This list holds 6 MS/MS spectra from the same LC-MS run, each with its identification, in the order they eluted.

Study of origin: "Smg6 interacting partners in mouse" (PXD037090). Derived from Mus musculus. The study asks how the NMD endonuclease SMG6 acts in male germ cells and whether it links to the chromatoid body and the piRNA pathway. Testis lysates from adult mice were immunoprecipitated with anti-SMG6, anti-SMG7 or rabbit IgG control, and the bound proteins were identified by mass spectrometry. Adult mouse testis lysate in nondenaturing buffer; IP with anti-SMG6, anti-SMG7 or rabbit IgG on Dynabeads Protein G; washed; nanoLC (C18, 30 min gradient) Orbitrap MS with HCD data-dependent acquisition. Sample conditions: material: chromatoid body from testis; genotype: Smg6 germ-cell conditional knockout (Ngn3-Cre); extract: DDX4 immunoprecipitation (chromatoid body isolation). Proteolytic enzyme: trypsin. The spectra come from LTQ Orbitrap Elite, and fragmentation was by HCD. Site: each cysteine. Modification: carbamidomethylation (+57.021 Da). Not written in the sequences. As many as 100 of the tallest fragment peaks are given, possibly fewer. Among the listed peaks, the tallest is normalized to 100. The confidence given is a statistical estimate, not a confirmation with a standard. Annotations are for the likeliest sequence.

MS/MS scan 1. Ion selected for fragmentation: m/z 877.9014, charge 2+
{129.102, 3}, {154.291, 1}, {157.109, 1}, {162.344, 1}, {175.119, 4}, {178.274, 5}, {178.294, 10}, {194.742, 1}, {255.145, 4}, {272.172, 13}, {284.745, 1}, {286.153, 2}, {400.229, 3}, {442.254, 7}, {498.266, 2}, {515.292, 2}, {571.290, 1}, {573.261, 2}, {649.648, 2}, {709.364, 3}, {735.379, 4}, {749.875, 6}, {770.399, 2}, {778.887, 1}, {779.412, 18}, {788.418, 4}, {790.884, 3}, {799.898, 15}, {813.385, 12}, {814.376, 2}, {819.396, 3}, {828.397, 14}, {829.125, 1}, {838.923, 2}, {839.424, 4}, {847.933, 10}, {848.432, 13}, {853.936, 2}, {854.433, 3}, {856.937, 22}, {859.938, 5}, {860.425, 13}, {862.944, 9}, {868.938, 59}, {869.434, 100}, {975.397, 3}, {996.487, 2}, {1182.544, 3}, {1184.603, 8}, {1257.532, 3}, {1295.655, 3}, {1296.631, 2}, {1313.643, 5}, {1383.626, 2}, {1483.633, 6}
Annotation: y1 +R at 175.119, y2 +P at 272.172, y4 +PE at 498.266, y6 +PN at 709.364, y9 +SEA at 996.487, y11 +GE at 1182.544, y15^2+ at 813.385, b5 at 573.261, b9 at 975.397, b12 +APN at 1257.532, b14 +PE at 1483.633, y1-H2O at 157.109, y2-NH3 at 255.145
Top candidate: ESRAEGESEAPNPEPR (probable)
Backbone bonds with an ion: 8 of 15

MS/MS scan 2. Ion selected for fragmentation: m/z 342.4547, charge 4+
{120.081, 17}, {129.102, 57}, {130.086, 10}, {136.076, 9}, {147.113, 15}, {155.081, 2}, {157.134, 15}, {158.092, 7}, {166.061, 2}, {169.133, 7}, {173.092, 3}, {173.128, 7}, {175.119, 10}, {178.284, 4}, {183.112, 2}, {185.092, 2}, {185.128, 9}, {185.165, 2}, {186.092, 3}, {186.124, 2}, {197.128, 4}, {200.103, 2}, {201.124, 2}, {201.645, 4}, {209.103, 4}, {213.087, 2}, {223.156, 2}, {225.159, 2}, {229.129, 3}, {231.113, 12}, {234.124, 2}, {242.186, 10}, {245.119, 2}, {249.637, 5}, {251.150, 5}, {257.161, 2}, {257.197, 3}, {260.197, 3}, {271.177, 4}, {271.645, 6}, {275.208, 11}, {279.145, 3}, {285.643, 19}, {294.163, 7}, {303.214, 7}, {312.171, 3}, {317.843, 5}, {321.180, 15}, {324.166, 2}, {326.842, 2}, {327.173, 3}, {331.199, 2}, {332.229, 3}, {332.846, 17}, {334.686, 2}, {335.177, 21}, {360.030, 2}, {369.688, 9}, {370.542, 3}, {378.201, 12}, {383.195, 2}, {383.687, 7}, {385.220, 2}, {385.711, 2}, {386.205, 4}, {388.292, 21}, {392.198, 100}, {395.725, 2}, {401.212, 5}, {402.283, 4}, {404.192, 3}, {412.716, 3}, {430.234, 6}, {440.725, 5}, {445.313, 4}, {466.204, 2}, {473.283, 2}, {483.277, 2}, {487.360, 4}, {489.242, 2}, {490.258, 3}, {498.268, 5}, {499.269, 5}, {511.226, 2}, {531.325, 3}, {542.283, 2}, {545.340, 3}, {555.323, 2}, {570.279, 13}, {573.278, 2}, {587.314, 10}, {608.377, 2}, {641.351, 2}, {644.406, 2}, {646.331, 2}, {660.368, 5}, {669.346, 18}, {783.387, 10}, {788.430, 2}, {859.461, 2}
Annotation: y1 +K at 147.113, y2 +K at 275.208, y3 +L at 388.292, y4 +V at 487.360, b4 at 570.279, b4^2+ at 285.643, b5 +V at 669.346, b5^2+ at 335.177, b6 +N at 783.387, b6^2+ at 392.198, b7^2+ +P at 440.725, b8^2+ +V at 490.258, b8^3+ at 327.173, y1-H2O at 129.102, y1-NH3 at 130.086, y2-H2O at 257.197, b6-H2O^2+ at 383.195, b6-NH3^2+ at 383.687, a4 at 542.283, a5 at 641.351, internal-PV-CO at 169.133, internal-PV at 197.128, internal-LK at 242.186, immonium F at 120.081
Top candidate: HRFEVNPVLKK (secure)
Backbone bonds with an ion: 7 of 10

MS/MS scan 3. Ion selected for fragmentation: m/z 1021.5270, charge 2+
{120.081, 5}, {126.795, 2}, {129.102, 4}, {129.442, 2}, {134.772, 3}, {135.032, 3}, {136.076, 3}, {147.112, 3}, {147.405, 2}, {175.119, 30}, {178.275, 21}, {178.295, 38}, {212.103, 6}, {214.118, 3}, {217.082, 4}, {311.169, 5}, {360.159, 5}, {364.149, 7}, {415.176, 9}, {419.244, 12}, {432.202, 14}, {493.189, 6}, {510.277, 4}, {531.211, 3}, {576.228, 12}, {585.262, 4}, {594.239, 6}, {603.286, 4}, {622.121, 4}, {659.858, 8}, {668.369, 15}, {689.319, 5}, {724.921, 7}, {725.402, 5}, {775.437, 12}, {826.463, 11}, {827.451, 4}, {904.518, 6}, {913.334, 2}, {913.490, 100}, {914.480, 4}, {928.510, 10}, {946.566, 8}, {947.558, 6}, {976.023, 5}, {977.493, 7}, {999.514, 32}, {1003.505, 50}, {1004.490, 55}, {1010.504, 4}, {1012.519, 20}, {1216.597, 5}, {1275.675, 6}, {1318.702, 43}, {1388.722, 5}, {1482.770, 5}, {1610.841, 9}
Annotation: y1 +R at 175.119, y3 +PC at 432.202, y7 at 826.463, y11^2+ at 668.369, y12^2+ +I at 724.921, y13^2+ +T at 775.437, y15^2+ +FE at 913.490, b2 +TD at 217.082, b3 +F at 364.149, b4 +E at 493.189, b5 +T at 594.239, b10 at 1216.597, b14 at 1610.841, y3-NH3 at 415.176, y11-NH3 at 1318.702, y11-NH3^2+ at 659.858, b5-H2O at 576.228, b6-H2O at 689.319, prec-H2O^2+ at 1012.519, internal-PQQR at 510.277, immonium F at 120.081
Top candidate: TDFETIPQQRPIALPCR (secure)
Backbone bonds with an ion: 8 of 16

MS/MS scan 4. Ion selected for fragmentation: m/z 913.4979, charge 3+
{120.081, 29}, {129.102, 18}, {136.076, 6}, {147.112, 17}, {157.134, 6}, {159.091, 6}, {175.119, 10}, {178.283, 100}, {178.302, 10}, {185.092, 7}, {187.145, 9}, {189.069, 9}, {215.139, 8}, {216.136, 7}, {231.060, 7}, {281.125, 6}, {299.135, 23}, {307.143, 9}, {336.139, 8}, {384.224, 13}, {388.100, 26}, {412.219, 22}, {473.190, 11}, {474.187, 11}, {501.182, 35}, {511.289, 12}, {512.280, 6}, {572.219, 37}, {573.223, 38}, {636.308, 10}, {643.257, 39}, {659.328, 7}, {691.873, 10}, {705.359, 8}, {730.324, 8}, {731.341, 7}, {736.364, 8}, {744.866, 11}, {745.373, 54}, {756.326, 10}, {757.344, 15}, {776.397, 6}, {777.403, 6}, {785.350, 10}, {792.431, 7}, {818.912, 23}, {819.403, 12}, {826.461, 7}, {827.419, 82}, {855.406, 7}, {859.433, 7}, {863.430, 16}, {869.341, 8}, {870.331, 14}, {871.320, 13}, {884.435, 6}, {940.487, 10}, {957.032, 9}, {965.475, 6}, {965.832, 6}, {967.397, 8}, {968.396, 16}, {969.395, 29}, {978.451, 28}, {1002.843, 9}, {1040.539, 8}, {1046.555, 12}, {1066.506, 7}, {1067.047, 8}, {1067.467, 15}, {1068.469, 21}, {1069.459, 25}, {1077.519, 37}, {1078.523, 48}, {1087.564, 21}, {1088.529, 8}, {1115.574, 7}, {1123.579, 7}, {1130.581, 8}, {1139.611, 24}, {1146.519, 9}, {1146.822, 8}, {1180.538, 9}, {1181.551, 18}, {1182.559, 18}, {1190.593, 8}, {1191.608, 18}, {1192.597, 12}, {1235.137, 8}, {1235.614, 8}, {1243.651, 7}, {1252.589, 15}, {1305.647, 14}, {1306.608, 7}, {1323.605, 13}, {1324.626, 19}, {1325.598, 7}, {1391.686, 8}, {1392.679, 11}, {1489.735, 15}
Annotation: y1 +R at 175.119, y6 at 659.328, y8 +PA at 827.419, y9 +I at 940.487, y10 +F at 1087.564, y12 +GV at 1243.651, b2 +TI at 215.139, b9 at 1040.539, b10 +V at 1139.611, b12^2+ +KD at 691.873, b15^2+ +LGV at 826.461, a2 at 187.145, immonium F at 120.081
Top candidate: TINQIRQDAVKDLGVFIPAPMAQGR (probable)
Backbone bonds with an ion: 10 of 24

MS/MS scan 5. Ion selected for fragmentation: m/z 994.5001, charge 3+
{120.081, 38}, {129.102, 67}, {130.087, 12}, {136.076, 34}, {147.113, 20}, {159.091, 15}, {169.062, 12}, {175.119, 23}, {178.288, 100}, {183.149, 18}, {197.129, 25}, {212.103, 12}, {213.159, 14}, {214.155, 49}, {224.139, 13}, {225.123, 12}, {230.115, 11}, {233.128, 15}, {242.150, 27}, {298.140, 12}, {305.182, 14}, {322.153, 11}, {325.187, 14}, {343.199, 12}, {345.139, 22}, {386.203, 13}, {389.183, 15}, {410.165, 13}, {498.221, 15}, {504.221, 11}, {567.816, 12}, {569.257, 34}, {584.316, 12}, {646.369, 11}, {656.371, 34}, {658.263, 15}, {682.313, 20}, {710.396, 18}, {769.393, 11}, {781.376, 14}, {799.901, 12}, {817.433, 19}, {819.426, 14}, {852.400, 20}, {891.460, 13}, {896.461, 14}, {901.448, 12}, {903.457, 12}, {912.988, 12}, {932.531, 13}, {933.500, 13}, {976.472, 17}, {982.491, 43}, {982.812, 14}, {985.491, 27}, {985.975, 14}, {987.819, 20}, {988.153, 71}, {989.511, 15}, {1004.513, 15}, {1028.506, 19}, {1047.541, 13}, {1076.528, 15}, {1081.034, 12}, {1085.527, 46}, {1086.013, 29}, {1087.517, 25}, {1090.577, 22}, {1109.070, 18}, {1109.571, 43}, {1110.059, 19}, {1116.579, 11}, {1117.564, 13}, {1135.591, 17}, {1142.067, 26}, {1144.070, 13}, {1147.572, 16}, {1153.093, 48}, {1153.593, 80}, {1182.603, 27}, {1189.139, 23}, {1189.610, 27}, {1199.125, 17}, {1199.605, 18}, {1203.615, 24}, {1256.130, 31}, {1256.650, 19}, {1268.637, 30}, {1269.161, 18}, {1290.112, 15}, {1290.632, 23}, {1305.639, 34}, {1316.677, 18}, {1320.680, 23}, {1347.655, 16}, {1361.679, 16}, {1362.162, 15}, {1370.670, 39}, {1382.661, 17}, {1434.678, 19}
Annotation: y1 +K at 147.113, y7 at 891.460, y9 +MI at 1135.591, y11 +GK at 1320.680, y15^2+ at 903.457, y17^2+ +SY at 1028.506, y18^2+ +N at 1085.527, y19^2+ +L at 1142.067, y21^2+ +DL at 1256.130, y23^2+ +TQ at 1370.670, b2 +QL at 242.150, b3 +T at 343.199, y1-H2O at 129.102, y1-NH3 at 130.087, y9-H2O at 1117.564, y16-NH3^2+ at 976.472, y18-H2O^2+ at 1076.528, y20-H2O^2+ at 1189.610, y23-H2O^2+ at 1361.679, y23-NH3^2+ at 1362.162, b2-H2O at 224.139, b2-NH3 at 225.123, b3-H2O at 325.187, b5-NH3 at 569.257, a2 at 214.155, internal-TQD at 345.139, immonium Y at 136.076
Top candidate: QLTQDLLNSYIENEGKMIMQDKLEK (probable)
Backbone bonds with an ion: 11 of 24

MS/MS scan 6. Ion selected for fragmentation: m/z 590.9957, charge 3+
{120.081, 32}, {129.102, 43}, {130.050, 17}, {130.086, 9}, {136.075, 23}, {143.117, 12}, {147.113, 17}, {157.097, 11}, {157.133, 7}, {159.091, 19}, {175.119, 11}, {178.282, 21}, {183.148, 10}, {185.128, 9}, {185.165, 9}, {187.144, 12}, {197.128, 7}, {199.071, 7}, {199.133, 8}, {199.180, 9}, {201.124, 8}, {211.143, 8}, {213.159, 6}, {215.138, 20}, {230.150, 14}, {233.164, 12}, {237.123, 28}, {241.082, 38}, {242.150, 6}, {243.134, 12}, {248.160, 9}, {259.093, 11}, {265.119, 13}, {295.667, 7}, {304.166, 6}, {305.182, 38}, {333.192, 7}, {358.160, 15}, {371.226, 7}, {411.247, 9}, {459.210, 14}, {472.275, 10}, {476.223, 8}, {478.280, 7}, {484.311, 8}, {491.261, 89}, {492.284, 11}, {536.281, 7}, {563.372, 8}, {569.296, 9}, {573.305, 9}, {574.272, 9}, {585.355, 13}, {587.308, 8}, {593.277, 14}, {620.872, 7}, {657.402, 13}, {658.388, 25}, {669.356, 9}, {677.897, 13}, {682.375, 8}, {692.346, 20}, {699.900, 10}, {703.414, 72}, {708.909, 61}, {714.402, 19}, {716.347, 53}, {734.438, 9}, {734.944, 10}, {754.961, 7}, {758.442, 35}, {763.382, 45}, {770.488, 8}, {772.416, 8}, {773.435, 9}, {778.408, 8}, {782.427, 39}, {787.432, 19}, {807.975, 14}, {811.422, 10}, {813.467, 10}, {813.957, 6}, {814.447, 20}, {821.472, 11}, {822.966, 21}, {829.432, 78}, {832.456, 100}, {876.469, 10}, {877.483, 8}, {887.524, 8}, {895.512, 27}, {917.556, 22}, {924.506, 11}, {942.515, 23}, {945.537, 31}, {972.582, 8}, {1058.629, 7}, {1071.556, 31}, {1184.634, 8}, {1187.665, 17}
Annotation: y1 +K at 147.113, y2 +W at 333.192, y4 +EM at 593.277, y5 +V at 692.346, y6 +A at 763.382, y7 +I at 876.469, b2 +IP at 211.143, b7 at 782.427, b8 +L at 895.512, y1-H2O at 129.102, y1-NH3 at 130.086, y13-NH3^2+ at 772.416, a2 at 183.148, immonium W at 159.091
Top candidate: IPTLVEELIAVEMWK (secure)
Backbone bonds with an ion: 8 of 14